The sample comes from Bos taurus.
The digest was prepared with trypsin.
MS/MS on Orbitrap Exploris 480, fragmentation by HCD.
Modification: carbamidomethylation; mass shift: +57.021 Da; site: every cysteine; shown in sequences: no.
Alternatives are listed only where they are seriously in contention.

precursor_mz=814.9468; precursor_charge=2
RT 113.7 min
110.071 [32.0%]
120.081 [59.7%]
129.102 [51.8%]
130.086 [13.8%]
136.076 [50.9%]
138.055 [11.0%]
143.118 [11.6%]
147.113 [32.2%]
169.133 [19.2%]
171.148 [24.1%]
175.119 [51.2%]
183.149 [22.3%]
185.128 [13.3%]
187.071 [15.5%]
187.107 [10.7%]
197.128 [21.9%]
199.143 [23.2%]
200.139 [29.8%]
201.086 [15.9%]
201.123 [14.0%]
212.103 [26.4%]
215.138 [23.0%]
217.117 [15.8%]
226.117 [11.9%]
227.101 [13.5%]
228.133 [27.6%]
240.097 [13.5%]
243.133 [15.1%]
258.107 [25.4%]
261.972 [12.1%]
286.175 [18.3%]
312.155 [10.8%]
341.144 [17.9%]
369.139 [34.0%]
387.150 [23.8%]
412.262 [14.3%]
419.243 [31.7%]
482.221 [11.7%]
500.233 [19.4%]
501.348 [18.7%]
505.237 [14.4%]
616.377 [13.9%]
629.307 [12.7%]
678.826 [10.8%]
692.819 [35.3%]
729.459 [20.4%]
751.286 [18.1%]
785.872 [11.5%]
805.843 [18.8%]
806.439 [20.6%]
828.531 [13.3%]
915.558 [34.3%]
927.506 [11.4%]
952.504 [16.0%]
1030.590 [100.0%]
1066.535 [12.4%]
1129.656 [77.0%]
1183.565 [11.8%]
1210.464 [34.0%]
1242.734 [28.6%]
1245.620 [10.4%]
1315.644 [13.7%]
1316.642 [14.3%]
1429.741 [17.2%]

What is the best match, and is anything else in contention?
  EGAELVDSVLDVVRK [confident]

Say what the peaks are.
y1-H2O = 129.10; y1-NH3 = 130.09; y1 = 147.11; b2 = 187.07; b3-H2O = 240.10; b3 = 258.11; b4-H2O = 369.14; b4 = 387.15; b5-H2O = 482.22; b5 = 500.23; y4 = 501.35; y5 = 616.38; y6 = 729.46; precursor-NH3++ = 806.44; y7 = 828.53; y8 = 915.56; y9 = 1030.59; y10 = 1129.66; y11 = 1242.73

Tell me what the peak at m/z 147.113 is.
It is y1 at m/z 147.113: the last residue (K), charge 1+.

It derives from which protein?
Tubulin beta-4B chain (TUBB4B, Q3MHM5), residues 108 to 122; number of other genes with the same peptide: 6.

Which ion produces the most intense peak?
Identity of m/z 1030.590: y9 - the last 9 residues (DSVLDVVRK), charge 1+.

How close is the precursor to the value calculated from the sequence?
Theory gives m/z 814.9463; the error is then +0.6 ppm.